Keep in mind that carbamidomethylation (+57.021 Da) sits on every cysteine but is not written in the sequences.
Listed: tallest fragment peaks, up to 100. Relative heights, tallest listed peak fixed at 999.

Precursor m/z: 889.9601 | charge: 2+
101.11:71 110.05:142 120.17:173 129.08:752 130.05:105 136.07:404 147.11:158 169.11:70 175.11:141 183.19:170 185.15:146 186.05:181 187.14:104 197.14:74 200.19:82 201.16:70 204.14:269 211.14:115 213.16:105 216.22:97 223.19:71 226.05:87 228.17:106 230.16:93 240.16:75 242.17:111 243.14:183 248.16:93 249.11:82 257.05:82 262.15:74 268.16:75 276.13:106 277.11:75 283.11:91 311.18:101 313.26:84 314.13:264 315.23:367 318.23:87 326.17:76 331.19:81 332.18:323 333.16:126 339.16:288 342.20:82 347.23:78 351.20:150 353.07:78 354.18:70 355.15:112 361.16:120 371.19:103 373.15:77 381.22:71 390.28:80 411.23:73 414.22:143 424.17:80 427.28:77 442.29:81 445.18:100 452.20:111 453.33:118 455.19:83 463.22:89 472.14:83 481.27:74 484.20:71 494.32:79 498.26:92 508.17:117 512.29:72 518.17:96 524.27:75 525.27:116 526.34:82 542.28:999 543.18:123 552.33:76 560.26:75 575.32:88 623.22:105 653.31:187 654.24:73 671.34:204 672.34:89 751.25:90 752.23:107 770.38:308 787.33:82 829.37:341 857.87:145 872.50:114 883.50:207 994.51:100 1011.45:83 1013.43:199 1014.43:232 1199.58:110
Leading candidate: AGSYFNQQIVEPIQGK, very strong, 99%
Modifications: none
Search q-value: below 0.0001
Residues whose order the peaks leave open: A1-G2, Y4-Q7
Matched peaks: a2 (101.11), imm(F) (120.17), b2 (129.08), imm(Y) (136.07), y1 (147.11), y2 (204.14), b3 (216.22), y3-H2O (314.13), y3-NH3 (315.23), y3 (332.18), a4 (351.20), b4-H2O (361.16), y4-H2O (427.28), y8^2 (442.29), y4 (445.18), a5 (498.26), b5-H2O (508.17), y5-H2O (524.27), y5-NH3 (525.27), y5 (542.28), y5 M+1 (543.18), b6-NH3 (623.22), y6-H2O (653.31), y6 (671.34), y6 M+1 (672.34), b7-NH3 (751.25), y7 (770.38), y8 (883.50), y9-NH3 (994.51), y9 (1011.45)

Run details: The sample analysed here came from Salmonella phage SPN3US. Experimental condition: material: cells; medium: M9CA medium with glucose. enzyme=trypsin. Measured on Orbitrap Fusion Lumos. Low-resolution MS/MS; allow 0.5 m/z on fragment masses.